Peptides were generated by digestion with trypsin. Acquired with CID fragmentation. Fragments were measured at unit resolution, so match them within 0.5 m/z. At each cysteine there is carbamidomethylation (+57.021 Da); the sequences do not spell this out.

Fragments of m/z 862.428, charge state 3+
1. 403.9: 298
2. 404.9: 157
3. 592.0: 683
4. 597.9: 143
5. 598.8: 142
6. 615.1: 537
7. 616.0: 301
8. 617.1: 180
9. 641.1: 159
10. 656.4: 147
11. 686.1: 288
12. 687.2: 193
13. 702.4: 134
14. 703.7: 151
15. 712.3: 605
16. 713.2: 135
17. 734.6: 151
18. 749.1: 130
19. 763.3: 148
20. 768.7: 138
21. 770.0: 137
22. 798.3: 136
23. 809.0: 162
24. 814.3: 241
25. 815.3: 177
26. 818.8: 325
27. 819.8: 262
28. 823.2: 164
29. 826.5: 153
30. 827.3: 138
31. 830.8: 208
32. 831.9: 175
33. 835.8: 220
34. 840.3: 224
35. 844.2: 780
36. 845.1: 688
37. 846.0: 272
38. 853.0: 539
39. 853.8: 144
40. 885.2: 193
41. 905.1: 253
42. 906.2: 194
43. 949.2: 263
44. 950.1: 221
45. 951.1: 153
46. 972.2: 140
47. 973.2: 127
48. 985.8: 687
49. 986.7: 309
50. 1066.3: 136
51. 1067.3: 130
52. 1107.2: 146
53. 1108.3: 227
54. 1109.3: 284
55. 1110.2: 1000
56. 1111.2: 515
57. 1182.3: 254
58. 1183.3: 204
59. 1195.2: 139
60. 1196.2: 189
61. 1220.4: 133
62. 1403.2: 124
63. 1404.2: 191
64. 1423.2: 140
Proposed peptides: {"EQPVYNM[Oxidation]APASAQPLSAQAPTQAAK": "90%"}
Modified residues: oxidation on M7
Chemical formula: C111H177N31O38S
Theoretical neutral mass: 2584.2592 Da
Matched intensity: 24%
Bonds covered: 9 of 24
Order not fixed by the main ion series: E1-V4, Y5-A8, P9-A10, S11-Q13, P14-L15, P20-K25
Peak annotations:
| m/z | ion |
|---|---|
| 615.1 | y6 |
| 686.1 | y7 |
| 814.3 | y8 |
| 885.2 | y9 |
| 972.2 | y10 |
| 592.0 | y12^2 |
| 734.6 | y15^2 |
| 818.8 | y17^2 |
| 1066.3 | y21^2 |
| 949.2 | b8 |
| 702.4 | b13^2 |
| 985.8 | b19^2 |
| 798.3 | b15-H2O^2 |